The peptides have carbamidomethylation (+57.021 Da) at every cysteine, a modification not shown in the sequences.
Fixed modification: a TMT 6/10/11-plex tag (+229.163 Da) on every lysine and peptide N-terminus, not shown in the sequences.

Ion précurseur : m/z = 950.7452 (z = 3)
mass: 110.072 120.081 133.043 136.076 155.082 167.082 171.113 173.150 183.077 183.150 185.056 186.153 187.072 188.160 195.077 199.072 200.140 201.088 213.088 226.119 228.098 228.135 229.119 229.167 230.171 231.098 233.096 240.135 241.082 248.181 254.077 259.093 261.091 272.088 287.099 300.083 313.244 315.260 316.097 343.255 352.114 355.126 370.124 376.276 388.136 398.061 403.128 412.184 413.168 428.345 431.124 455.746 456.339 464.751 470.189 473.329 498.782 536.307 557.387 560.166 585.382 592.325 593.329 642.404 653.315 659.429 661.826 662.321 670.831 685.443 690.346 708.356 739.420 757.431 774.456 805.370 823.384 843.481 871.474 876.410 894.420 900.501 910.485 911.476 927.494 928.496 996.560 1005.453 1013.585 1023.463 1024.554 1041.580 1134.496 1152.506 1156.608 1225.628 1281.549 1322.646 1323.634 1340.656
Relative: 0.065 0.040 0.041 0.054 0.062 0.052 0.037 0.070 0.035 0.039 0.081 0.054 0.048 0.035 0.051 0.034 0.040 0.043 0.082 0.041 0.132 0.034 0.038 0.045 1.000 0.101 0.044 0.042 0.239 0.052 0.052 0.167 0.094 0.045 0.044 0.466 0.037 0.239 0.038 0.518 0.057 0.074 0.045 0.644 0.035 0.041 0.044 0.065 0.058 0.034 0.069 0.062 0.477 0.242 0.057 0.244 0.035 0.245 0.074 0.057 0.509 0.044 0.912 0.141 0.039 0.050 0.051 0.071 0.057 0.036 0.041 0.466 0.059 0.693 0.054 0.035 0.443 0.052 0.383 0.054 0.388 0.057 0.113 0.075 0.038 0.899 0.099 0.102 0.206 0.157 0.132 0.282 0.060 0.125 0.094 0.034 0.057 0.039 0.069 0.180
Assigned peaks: 133.043: immonium C(cam) | 171.113: internal GL | 183.077: internal EA-H2O | 187.072: internal EG | 201.088: internal EA | 229.119: internal LD | 230.171: intact tag | 231.098: internal EE-CO | 233.096: internal ME-CO | 241.082: internal EE-H2O | 259.093: internal EE | 261.091: internal ME | 287.099: internal GDN | 315.260: a1 | 343.255: b1 | 370.124: internal EEE-H2O | 376.276: y1 | 388.136: internal EEE | 398.061: internal DS(+79.97)D | 428.345: a2 | 456.339: b2 | 536.307: y2 | 557.387: a3 | 585.382: b3 | 593.329: y3 | 642.404: b4 | 690.346: y4-H2O | 708.356: y4 | 739.420: b5-H2O | 757.431: b5 | 805.370: y5-H2O | 823.384: y5 | 843.481: a6 | 871.474: b6 | 876.410: y6-H2O | 894.420: y6 | 900.501: a7 | 910.485: b7-H2O | 911.476: b7-NH3 | 928.496: b7 | 1005.453: y7-H2O | 1013.585: a8 | 1023.463: y7 | 1024.554: b8-NH3 | 1041.580: b8 | 1134.496: y8-H2O | 1152.506: y8 | 1156.608: b9 | 1225.628: b10-H3PO4 | 1281.549: y9 | 1340.656: b11-H3PO4
Best match: ILEGDNGLDS(+79.97)DMEEEADDGCK - high, 99%
Modifications: phosphorylation on S10; Formula: C106[13C]8H183N26[15N]2O50PS2; Precursor mass error: +3.9 ppm; Backbone bonds with an ion: 18 of 20

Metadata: Sample organism: Mus musculus. Conditions of this sample: strain: C57BL/6J; material: pancreatic islets.